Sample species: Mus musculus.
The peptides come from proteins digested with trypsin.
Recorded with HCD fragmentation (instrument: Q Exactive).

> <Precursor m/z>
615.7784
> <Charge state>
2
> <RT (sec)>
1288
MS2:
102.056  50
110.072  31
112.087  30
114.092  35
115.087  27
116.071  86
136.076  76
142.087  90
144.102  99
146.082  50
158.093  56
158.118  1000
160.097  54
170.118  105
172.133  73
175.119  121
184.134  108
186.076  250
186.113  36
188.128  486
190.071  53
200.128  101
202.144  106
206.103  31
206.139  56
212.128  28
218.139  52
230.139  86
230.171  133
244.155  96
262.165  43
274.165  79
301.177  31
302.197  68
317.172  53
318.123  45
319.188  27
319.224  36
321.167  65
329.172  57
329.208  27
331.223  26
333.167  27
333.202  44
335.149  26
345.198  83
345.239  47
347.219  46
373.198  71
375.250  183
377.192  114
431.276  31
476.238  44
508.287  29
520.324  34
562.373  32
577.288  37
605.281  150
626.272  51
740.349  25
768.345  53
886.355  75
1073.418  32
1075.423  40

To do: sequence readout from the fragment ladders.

The 2+ precursor ion, m/z 615.7784, has neutral mass 1229.542 Da.

y series from the C-terminal end, starting value H2O + H+ (19.018):
y1 175.119: +156.101 = R
y2 335.149: +160.030 = C(+57.02)
y4 626.272: +291.123 = possibly Q + Y (order not shown)
y6 886.355: +260.083 = possibly E + M (order not shown)
From the last y ion to the intact peptide (MH+): 344.19 = D with the terminal +229.16

b-ion ladder, read starting at the N-terminus, from a single proton (1.007):
b1 345.198: +344.191 = D with the terminal +229.16
b2 476.238: +131.040 = M
b3 605.281: +129.043 = E
b4 768.345: +163.064 = Y
MH+ - H2O - last b ion: 444.19 = a gap (residues unknown)

The complement of y 335.149 lies 128.06 from b 768.345: Q

The matched peptide is (tmt)-DMEYQC(cam)R, calculated mass 1229.537 Da.

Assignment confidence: 99%
Assigned peaks: y1 (175.119) | y2 (335.149) | y4 (626.272) | y6 (886.355) | b1 (345.198) | b2 (476.238) | b3 (605.281) | b4 (768.345) | y1-NH3 (158.093) | y2-NH3 (318.123) | a3 (577.288) | a4 (740.349) | imm E (102.056) | imm R-NH3 (112.087) | imm Y (136.076) | cleaved tag (230.171)